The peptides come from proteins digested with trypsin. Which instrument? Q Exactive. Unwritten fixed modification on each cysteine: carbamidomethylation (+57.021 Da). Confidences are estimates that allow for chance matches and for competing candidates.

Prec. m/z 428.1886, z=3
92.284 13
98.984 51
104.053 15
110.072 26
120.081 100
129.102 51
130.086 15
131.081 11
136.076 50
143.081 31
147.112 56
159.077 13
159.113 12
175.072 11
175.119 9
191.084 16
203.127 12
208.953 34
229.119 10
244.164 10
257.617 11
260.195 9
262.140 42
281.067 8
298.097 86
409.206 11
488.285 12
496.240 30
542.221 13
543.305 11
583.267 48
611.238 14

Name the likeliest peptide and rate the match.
{"CHMISASSFDK": "confident"}

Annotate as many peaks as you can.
{"y1": 147.11, "y2": 262.14, "y3": 409.21, "y4": 496.24, "y5": 583.27, "b2": 298.10, "b4": 542.22, "y1-H2O": 129.10, "y1-NH3": 130.09, "b5-H2O": 611.24, "int SA-CO": 131.08, "int SA": 159.08, "int SS": 175.07, "imm(M)": 104.05, "imm(H)": 110.07, "imm(F)": 120.08}

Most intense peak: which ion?
Assignment for m/z 120.081: imm(F), i.e. the immonium ion of phenylalanine.

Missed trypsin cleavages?
Missed cleavages: none.

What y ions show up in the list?
y1, y2, y3, y4 and y5.

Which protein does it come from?
Delta carbonic anhydrase (deltaCA, W8VUA7, Thalassiosira pseudonana), residues 355 to 365.